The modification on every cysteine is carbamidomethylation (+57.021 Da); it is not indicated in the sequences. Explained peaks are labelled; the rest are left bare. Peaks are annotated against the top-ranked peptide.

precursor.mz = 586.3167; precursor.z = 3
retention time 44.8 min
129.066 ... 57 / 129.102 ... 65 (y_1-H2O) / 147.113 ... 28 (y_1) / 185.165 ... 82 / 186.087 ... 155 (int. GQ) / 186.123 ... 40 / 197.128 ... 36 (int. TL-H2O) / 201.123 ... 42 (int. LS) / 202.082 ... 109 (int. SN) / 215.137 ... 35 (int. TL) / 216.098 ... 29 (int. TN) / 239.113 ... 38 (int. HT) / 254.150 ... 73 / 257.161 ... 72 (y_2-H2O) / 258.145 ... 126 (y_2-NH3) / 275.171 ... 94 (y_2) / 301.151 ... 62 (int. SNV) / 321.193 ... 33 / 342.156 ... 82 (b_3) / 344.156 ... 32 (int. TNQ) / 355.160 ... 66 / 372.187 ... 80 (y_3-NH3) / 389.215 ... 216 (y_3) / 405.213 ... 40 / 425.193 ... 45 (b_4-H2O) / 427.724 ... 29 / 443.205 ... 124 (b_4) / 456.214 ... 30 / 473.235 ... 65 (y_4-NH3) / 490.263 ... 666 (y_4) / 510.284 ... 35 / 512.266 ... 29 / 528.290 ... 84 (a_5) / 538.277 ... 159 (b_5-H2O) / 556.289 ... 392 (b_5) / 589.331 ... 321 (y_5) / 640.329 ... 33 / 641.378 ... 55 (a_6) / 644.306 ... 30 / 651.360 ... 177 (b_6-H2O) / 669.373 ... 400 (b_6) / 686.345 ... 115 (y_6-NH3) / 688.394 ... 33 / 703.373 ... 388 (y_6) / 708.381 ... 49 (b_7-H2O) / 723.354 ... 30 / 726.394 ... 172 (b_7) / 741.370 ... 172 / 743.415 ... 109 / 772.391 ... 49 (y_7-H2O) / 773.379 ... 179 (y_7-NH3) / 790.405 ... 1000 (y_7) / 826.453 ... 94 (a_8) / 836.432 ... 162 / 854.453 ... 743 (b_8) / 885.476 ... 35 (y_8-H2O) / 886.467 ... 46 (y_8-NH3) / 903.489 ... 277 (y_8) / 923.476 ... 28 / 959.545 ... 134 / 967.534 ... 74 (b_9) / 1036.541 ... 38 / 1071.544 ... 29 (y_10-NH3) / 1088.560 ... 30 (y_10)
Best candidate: FGHTLIGQLSNVTNQK
Match confidence: firm
Calculated mass: 1755.9268 Da
Precursor mass error: +0.8 ppm
Source protein: Glycine amidinotransferase, mitochondrial (SMACR_06919, A0A8S8ZS72)
Protein positions: 250-265
Observed mass: 1755.928 Da

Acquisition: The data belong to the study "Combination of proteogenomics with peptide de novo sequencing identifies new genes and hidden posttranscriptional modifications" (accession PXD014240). Sample source (organism): Sordaria macrospora. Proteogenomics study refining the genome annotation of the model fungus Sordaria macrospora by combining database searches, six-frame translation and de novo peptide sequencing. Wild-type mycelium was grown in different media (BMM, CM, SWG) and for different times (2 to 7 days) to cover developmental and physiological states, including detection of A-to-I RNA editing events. Sample details: strain: R19027 (wild type); genotype: wild type; genome: PRJNA391581; material: mycelium; time: 7 days; medium: BMM liquid medium; method: trypsin digestion, pH 8. Cleavage enzyme: trypsin.